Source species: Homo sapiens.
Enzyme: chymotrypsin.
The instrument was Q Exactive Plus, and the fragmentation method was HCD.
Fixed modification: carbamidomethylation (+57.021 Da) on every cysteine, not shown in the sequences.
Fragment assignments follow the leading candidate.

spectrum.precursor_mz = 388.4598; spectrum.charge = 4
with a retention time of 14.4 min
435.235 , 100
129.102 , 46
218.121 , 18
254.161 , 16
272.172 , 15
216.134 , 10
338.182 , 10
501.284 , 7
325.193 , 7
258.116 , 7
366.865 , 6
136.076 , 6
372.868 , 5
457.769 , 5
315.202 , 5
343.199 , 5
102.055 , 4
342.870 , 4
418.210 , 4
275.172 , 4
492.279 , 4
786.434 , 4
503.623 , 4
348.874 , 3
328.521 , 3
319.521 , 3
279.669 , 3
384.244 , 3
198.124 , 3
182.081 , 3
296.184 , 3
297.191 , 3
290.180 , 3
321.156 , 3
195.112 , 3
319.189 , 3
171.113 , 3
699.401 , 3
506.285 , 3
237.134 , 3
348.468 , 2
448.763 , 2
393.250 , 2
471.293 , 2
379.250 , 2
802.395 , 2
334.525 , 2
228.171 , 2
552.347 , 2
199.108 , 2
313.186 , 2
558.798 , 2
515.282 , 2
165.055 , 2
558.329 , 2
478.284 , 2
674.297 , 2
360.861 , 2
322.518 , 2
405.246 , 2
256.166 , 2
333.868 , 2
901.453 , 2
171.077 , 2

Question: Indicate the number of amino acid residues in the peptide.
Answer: The peptide has 13 residues.

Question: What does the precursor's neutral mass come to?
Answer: 1549.810 Da, i.e. (m/z − 1.00728) × 4.

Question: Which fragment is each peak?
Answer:
E immonium	102.055
Y immonium	136.076
y(1)	182.081
b(2)-18	198.124
b(2)-17	199.108
b(2)	216.134
y(3)^2+	218.121
internal KV	228.171
internal PR	254.161
b(5)^2+	279.669
b(3)-18	297.191
b(3)	315.202
y(2)-17	321.156
b(9)^3+	334.525
y(2)	338.182
internal VKD	343.199
b(10)^3+	372.868
b(7)-18^2+	384.244
b(7)^2+	393.250
y(3)-17	418.210
y(3)	435.235
b(8)-18^2+	448.763
b(8)^2+	457.769
internal KVKD	471.293
b(9)-18^2+	492.279
b(9)^2+	501.284
b(5)	558.329
b(10)^2+	558.798

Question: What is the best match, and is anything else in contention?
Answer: {"SKVKDKVESDPRY": "98%"}

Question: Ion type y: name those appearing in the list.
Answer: y1, y2 and y3.